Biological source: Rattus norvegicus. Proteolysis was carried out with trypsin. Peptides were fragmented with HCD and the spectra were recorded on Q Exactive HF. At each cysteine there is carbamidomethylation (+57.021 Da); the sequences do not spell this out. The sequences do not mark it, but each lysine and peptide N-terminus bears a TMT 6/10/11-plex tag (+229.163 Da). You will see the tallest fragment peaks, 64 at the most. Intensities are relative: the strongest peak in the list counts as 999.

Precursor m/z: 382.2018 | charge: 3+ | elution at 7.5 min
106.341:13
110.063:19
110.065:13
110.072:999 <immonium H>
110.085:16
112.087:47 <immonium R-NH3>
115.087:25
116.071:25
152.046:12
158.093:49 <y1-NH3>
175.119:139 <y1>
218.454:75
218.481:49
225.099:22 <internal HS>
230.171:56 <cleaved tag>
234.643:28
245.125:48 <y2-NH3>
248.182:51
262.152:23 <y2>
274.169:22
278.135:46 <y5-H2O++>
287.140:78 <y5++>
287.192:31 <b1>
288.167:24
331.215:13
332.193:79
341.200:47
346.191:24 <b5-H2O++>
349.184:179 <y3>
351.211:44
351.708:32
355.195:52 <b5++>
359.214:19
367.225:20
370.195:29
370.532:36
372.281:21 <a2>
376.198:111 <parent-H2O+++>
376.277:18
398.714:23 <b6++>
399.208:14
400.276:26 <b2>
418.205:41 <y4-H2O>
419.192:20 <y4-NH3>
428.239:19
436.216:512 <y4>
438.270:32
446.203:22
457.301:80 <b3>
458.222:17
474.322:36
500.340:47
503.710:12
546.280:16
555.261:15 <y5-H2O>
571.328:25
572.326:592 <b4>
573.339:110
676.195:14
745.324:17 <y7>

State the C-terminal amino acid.
Arginine (R).

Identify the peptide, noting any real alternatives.
  GLGDHSSSR [99%]

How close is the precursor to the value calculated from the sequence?
Referenced to the computed m/z of 382.2018, the error is 0.0 ppm.

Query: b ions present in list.
b1, b2, b3, b4, b5 and b6.

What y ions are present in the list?
y1, y2, y3, y4, y5 and y7.